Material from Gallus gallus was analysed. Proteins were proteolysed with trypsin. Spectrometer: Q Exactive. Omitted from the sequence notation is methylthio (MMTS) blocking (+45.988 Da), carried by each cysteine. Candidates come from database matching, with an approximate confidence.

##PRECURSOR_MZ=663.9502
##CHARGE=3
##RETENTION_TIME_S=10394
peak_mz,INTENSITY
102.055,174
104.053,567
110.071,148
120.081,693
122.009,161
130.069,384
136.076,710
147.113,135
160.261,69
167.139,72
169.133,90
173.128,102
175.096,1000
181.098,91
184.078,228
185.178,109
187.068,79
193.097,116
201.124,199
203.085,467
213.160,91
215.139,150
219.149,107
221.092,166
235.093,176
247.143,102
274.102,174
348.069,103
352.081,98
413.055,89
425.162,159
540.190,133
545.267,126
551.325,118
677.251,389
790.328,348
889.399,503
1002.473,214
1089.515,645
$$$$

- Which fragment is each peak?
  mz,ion
136.076,immonium Y
1089.515,y9
104.053,immonium M
889.399,y7
203.085,b2
677.251,y5
790.328,y6
1002.473,y8
201.124,int. LS
274.102,int. SEG
102.055,immonium E
221.092,int. GY
425.162,y3
110.071,immonium H
540.190,y4
545.267,y9^2
193.097,int. GY-28
173.128,int. LS-28
352.081,b3
213.160,int. IV

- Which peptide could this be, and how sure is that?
  MACSEGYLSIVIHDTCR, 0.99

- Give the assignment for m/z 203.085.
  m/z 203.085 is due to b2, that is, the first 2 residues (MA), charge 1+.

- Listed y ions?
  y3, y4, y5, y6, y7, y8 and y9.